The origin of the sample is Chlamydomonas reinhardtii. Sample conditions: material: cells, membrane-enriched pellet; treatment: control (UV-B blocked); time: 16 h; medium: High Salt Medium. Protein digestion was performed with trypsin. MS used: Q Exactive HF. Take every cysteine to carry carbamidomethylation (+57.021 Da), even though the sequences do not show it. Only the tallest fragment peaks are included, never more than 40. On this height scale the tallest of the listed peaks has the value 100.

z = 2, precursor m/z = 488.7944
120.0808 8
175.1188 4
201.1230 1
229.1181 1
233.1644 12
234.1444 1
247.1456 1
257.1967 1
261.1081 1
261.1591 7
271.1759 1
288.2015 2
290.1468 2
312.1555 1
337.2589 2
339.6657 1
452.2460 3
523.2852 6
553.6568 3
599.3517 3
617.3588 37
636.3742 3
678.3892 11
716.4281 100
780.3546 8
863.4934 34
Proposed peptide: LFVESILR 99%
PTMs: none; Chemical formula: C46H77N11O12; Matched intensity: 83%; Backbone bonds with an ion: 5 of 7; Protein match: V-type proton ATPase subunit C (CHLRE_06g250250v5, A8HYU2); Residues: 297-304; Taxon: Chlamydomonas reinhardtii; Precursor neutral mass: 975.574 Da; Residues the ladder does not order: E4-I6
Assigned peaks:
120.0808	immonium F
175.1188	y1
201.1230	int SI
229.1181	int VE
233.1644	a2
247.1456	int FV
261.1591	b2
271.1759	y2-17
288.2015	y2
599.3517	y5-18
617.3588	y5
716.4281	y6
863.4934	y7